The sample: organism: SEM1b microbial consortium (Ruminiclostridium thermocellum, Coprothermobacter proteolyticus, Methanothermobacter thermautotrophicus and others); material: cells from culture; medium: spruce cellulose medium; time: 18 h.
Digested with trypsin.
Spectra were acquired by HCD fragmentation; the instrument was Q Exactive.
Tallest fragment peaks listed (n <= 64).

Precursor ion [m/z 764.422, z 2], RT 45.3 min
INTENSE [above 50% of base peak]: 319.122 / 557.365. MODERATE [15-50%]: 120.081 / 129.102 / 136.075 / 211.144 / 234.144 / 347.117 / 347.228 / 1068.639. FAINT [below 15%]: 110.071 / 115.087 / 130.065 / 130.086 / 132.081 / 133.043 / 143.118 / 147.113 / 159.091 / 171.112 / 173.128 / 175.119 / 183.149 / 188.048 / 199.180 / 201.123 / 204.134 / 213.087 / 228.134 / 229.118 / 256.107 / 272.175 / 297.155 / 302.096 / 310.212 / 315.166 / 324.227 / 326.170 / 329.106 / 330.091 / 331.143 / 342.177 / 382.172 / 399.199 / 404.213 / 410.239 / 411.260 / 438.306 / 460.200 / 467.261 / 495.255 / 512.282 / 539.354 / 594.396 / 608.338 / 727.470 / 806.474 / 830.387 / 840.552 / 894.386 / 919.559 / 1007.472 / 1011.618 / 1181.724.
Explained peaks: y(1) 147.113 | y(2) 234.144 | y(3) 347.228 | y(5) 557.365 | y(7) 727.470 | y(8) 840.552 | y(10) 1011.618 | y(11) 1068.639 | y(12) 1181.724 | b(2) 347.117 | b(3) 460.200 | y(1)-H2O 129.102 | y(1)-NH3 130.086 | y(5)-H2O 539.354 | b(2)-H2O 329.106 | a(1) 133.043 | a(2) 319.122 | internal-LG-CO 143.118 | internal-LG 171.112 | internal-LS-CO 173.128 | internal-IP-CO 183.149 | internal-LS 201.123 | internal-IP 211.144 | internal-NI 228.134 | internal-IPL 324.227 | internal-LGGN 342.177 | internal-PLLS 411.260 | immonium W 159.091
Top hit: C[Carbamidomethyl]WLGGNIGIPLLSK
Conf.: 0.99
Calculated mass: 1526.8279 Da; Matched intensity: 68%; Bond coverage: 9 of 13; From protein: UDP-N-acetylmuramoylalanine--D-glutamate ligase (murD, A3DE94); Position in protein: 146-159; Taxon: Acetivibrio thermocellus; Neutral mass: 1526.829 Da; Order not shown by the fragments: C1-W2, G5-N6, G8-I9, P10-L11